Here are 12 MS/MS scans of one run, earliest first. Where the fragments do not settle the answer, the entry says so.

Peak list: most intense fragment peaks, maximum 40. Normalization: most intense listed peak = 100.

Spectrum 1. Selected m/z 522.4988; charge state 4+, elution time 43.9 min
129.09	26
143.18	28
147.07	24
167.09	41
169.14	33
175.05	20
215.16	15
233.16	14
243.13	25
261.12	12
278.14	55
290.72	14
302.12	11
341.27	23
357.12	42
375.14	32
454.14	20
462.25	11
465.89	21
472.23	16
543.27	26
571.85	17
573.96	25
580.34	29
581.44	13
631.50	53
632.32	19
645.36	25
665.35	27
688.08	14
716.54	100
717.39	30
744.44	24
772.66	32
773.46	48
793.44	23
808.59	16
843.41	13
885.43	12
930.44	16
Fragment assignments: 147.07 -> y1 +K, 278.14 -> y2 +M, 665.35 -> y6, 793.44 -> y7 +K, 930.44 -> y8 +H, 465.89 -> y8^2, 573.96 -> y10^2 +CL, 631.50 -> y11^2 +D, 688.08 -> y12^2 +I, 716.54 -> y13^2 +G, 772.66 -> y14^2 +L, 808.59 -> y15^2 +A, 571.85 -> y16^3 +P, 261.12 -> b2 +EM, 375.14 -> b3 +N, 472.23 -> b4 +P, 543.27 -> b5 +A, 129.09 -> y1-18, 243.13 -> b2-18, 357.12 -> b3-18, 454.14 -> b4-18, 462.25 -> b9-18^2, 233.16 -> a2
Match: EMNPALGIDCLHKGTNDMK
Confidence: fairly high, 90%

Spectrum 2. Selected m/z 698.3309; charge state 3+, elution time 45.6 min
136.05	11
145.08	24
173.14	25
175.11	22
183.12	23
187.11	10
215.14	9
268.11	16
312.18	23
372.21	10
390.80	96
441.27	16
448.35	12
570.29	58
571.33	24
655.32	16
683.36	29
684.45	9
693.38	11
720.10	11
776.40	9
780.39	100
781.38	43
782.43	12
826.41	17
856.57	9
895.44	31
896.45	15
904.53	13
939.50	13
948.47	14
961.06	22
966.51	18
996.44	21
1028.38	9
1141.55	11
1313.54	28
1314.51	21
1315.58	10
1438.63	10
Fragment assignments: 175.11 -> y1 +R, 312.18 -> y2 +H, 441.27 -> y3 +E, 570.29 -> y4 +E, 683.36 -> y5 +I, 780.39 -> y6 +P, 390.80 -> y6^2, 895.44 -> y7 +D, 448.35 -> y7^2, 996.44 -> y8 +T, 1438.63 -> y12, 720.10 -> y12^2, 904.53 -> y15^2 +ECH, 961.06 -> y16^2 +L, 173.14 -> b2 +AT, 655.32 -> b6, 966.51 -> b9 +PLT, 1313.54 -> b12 +MTD, 268.11 -> b3-18, 948.47 -> b9-18, 145.08 -> a2, 571.33 -> y4+i, 684.45 -> y5+i, 781.38 -> y6+i, 896.45 -> y7+i, 1314.51 -> b12+i
Match: ATLECHPLTMTDPIEEHR
Confidence: fairly high, 90%

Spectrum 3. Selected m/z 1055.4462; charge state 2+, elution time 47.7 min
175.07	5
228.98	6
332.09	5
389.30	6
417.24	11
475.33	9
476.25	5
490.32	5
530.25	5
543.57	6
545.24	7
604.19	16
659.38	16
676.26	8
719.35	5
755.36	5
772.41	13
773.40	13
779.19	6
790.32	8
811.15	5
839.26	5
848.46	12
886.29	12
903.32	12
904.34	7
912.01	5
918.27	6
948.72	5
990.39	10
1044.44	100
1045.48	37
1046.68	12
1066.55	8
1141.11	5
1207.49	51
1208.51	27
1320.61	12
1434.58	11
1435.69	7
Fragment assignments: 175.07 -> y1 +R, 475.33 -> y4 +NGE, 604.19 -> y5 +E, 719.35 -> y6 +D, 848.46 -> y7 +E, 1044.44 -> y9 +PV, 1207.49 -> y10 +Y, 1320.61 -> y11 +L, 1434.58 -> y12 +N, 990.39 -> y17^2, 228.98 -> b2 +MP, 332.09 -> b3 +C, 676.26 -> b6 +SEQ, 790.32 -> b7 +N, 903.32 -> b8 +L, 1066.55 -> b9 +Y, 530.25 -> b5-18, 772.41 -> b7-18, 886.29 -> b8-17, 904.34 -> b8+i, 1045.48 -> y9+i, 1208.51 -> y10+i, 1435.69 -> y12+i
Match: MPCSEQNLYPVEDENGER
Confidence: fairly high, 90%

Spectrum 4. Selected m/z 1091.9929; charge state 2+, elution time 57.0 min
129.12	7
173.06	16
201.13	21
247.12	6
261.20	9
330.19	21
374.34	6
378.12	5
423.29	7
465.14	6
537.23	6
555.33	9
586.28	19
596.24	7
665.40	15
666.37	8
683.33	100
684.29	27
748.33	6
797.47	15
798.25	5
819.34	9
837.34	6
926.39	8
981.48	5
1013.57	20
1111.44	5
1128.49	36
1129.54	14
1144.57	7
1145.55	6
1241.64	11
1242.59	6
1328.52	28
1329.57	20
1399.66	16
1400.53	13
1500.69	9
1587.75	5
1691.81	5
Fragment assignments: 261.20 -> y2 +NK, 374.34 -> y3 +L, 586.28 -> y5 +PD, 683.33 -> y6 +P, 797.47 -> y7 +N, 926.39 -> y8 +E, 1013.57 -> y9 +S, 1128.49 -> y10 +D, 1241.64 -> y11 +I, 1328.52 -> y12 +S, 1399.66 -> y13 +A, 1500.69 -> y14 +T, 1587.75 -> y15 +S, 201.13 -> b2 +SL, 330.19 -> b3 +E, 596.24 -> b5 +YC, 129.12 -> y1-18, 1111.44 -> y10-17, 837.34 -> b8-18, 173.06 -> a2, 465.14 -> a4, 665.40 -> y6-18 or b6-18, 684.29 -> y6+i, 1129.54 -> y10+i, 1242.59 -> y11+i, 1329.57 -> y12+i, 1400.53 -> y13+i
Match: SLEYCSTASIDSENPPDLNK
Confidence: fairly high, 90%

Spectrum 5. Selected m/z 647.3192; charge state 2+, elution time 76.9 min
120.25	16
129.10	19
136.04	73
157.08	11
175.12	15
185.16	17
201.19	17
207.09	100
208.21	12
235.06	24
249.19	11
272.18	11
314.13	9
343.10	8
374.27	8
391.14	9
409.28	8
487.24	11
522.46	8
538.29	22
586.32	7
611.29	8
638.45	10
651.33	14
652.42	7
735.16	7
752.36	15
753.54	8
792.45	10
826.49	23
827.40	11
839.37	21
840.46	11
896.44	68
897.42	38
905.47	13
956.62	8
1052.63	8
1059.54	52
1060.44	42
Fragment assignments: 175.12 -> y1 +R, 391.14 -> y3 +LC, 538.29 -> y4 +F, 651.33 -> y5 +L, 752.36 -> y6 +T, 839.37 -> y7 +S, 896.44 -> y8 +G, 1059.54 -> y9 +Y, 235.06 -> b2 +SF, 157.08 -> y1-18, 207.09 -> a2, 638.45 -> precursor-18^2, 136.04 -> immonium Y, 652.42 -> y5+i, 753.54 -> y6+i, 840.46 -> y7+i, 897.42 -> y8+i, 1060.44 -> y9+i
Match: SFYGSTLFLCR
Confidence: fairly high, 90%

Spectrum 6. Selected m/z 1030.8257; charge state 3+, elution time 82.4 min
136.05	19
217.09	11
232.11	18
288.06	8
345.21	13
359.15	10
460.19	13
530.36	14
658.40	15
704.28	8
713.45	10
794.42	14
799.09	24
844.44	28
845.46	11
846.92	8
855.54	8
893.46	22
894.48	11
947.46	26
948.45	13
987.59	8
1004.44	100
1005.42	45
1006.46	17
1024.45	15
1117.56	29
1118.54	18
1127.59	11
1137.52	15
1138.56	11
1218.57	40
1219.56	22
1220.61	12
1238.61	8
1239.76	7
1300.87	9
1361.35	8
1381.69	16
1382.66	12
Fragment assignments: 232.11 -> y2 +GR, 345.21 -> y3 +L, 530.36 -> y5 +GQ, 658.40 -> y6 +Q, 844.44 -> y8 +GE, 947.46 -> y9 +C, 1004.44 -> y10 +G, 1117.56 -> y11 +L, 1218.57 -> y12 +T, 1381.69 -> y13 +Y, 794.42 -> b8, 893.46 -> b9 +V, 1024.45 -> b10 +M, 1137.52 -> b11 +L, 1238.61 -> b12 +T, 799.09 -> b16^2, 855.54 -> b17^2 +L, 136.05 -> immonium Y, 845.46 -> y8+i, 894.48 -> b9+i, 948.45 -> y9+i, 1005.42 -> y10+i, 1118.54 -> y11+i, 1138.56 -> b11+i, 1219.56 -> y12+i, 1239.76 -> b12+i, 1382.66 -> y13+i
Match: VASGNDHLVMLTADGDLYTLGCGEQGQLGR
Confidence: fairly high, 90%

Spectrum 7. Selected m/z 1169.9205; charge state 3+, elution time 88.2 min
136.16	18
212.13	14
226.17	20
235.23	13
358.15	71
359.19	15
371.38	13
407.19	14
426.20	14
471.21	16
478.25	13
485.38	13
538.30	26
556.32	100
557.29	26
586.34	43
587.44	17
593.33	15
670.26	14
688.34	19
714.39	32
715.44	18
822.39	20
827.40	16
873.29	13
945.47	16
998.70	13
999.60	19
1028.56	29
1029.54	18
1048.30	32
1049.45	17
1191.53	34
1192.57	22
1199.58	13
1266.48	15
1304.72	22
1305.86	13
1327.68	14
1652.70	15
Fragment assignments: 358.15 -> y3 +PNK, 556.32 -> y5 +PT, 827.40 -> y8 +TGI, 471.21 -> y9^2 +N, 1028.56 -> y10 +S, 1191.53 -> y11 +Y, 1304.72 -> y12 +L, 407.19 -> b4, 593.33 -> b6 +VS, 998.70 -> y19-18^2, 226.17 -> b3-18, 478.25 -> a5, 538.30 -> y5-18 or b11^2, 136.16 -> immonium Y, 359.19 -> y3+i, 557.29 -> y5+i, 1029.54 -> y10+i, 1192.57 -> y11+i, 1305.86 -> y12+i
Match: ATAYVSPTVQGSSNMPLSNGLQLYSNTGIPTPNK
Confidence: fairly high, 90%
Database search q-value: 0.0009

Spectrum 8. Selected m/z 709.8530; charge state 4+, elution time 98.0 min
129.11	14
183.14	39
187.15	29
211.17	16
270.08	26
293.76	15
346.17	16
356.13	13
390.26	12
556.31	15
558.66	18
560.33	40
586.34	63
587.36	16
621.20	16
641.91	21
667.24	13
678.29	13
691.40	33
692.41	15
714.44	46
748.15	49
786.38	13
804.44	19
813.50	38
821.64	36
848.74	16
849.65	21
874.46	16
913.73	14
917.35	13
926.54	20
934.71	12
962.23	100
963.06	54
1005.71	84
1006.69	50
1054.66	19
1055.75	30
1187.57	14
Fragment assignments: 390.26 -> y4, 560.33 -> y6 +GL, 691.40 -> y7 +M, 346.17 -> y7^2, 804.44 -> y8 +L, 1054.66 -> y10 +HL, 913.73 -> y17^2, 962.23 -> y18^2 +P, 641.91 -> y18^3, 1005.71 -> y19^2 +S, 270.08 -> b3 +GDP, 786.38 -> y8-18, 692.41 -> y7+i
Match: GDPLGGCQVSPEGYAHLTHLLMGLASGR
Confidence: fairly high, 90%

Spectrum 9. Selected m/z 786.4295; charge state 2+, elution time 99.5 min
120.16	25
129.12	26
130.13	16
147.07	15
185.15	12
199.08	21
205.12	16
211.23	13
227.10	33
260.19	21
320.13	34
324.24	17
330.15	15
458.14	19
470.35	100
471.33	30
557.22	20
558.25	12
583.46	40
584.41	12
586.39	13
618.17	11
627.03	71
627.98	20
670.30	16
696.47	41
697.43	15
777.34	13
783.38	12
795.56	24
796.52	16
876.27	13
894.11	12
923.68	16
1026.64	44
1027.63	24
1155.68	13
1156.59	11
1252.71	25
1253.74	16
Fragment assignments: 147.07 -> y1 +K, 260.19 -> y2 +L, 470.35 -> y4 +PL, 583.46 -> y5 +L, 696.47 -> y6 +I, 795.56 -> y7 +V, 923.68 -> y8 +Q, 1026.64 -> y9 +C, 1155.68 -> y10 +E, 1252.71 -> y11 +P, 627.03 -> y11^2, 205.12 -> b2 +FG, 320.13 -> b3 +D, 876.27 -> b8, 129.12 -> y1-18, 471.33 -> y4+i, 584.41 -> y5+i, 697.43 -> y6+i, 796.52 -> y7+i, 1027.63 -> y9+i, 1156.59 -> y10+i, 1253.74 -> y11+i
Match: FGDPECQVILPLLK
Confidence: fairly high, 90%

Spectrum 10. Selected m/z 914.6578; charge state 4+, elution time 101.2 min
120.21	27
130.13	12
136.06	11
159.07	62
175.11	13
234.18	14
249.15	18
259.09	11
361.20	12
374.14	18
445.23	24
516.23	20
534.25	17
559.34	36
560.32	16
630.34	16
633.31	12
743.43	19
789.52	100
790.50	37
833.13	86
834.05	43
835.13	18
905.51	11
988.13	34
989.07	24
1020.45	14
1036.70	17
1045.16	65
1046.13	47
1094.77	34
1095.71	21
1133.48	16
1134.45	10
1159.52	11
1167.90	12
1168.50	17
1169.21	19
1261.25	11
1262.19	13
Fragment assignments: 175.11 -> y1 +R, 361.20 -> y2 +W, 559.34 -> y4 +PT, 630.34 -> y5 +A, 743.43 -> y6 +L, 1169.21 -> y20^2, 1262.19 -> y21^2 +W, 534.25 -> b5, 633.31 -> b6 +V, 1020.45 -> b10, 1133.48 -> b11 +L, 1167.90 -> b21^2, 259.09 -> b2-18, 374.14 -> b3-18, 516.23 -> b5-18, 249.15 -> a2, 445.23 -> b4-18 or y3-17, 120.21 -> immonium F, 136.06 -> immonium Y, 159.07 -> immonium W, 560.32 -> y4+i, 1134.45 -> b11+i
Match: EFDAAVNSGELWFVNFYSPGCSHCHDLAPTWR
Confidence: fairly high, 90%

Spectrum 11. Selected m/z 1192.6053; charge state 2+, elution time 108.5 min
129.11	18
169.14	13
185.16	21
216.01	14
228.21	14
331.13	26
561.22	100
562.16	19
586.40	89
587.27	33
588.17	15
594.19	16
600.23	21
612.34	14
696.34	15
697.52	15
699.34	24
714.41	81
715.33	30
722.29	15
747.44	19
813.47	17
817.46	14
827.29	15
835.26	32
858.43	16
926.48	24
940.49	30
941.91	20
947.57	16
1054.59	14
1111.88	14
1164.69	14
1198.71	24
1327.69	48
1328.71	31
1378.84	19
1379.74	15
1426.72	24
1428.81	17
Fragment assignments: 561.22 -> y5, 747.44 -> y7 +SV, 947.57 -> y9 +TV, 1378.84 -> y13, 331.13 -> b3 +QMA, 129.11 -> y1-18, 612.34 -> b6-17, 562.16 -> y5+i, 1379.74 -> y13+i
Match: QMALNATYIFNGLTVSVPGMEK
Confidence: low, 60%

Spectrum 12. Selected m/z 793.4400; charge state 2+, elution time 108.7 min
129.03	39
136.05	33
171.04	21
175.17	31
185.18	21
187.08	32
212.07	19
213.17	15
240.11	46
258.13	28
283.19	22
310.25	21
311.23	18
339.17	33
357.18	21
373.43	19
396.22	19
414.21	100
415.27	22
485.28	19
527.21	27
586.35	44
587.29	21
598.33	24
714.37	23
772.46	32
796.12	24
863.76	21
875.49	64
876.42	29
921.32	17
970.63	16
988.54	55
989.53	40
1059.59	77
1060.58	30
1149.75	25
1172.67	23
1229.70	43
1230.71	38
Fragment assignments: 175.17 -> y1 +R, 373.43 -> y3 +VV, 772.46 -> y7, 875.49 -> y8 +C, 988.54 -> y9 +L, 1059.59 -> y10 +A, 1172.67 -> y11 +L, 1229.70 -> y12 +G, 171.04 -> b2 +[+42.0106]-AG, 258.13 -> b3 +S, 357.18 -> b4 +V, 414.21 -> b5 +G, 527.21 -> b6 +L, 598.33 -> b7 +A, 970.63 -> y9-18, 240.11 -> b3-18, 339.17 -> b4-18, 396.22 -> b5-18, 415.27 -> b5+i, 876.42 -> y8+i, 989.53 -> y9+i, 1060.58 -> y10+i, 1230.71 -> y12+i
Match: [+42.0106]-AGSVGLALCGQTLVVR
Confidence: fairly high, 90%

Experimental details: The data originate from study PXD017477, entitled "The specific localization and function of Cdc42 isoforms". Organism: Homo sapiens. Recorded for this sample: strain: HEK; material: cell lysate; extract: GFP-Trap immunoprecipitation, on-bead trypsin/LysC digest; time: 2 days after transfection. The proteins underwent trypsin digestion. The spectra come from Orbitrap Fusion, and fragmentation was by HCD. Fragment m/z values are accurate only to about 0.5.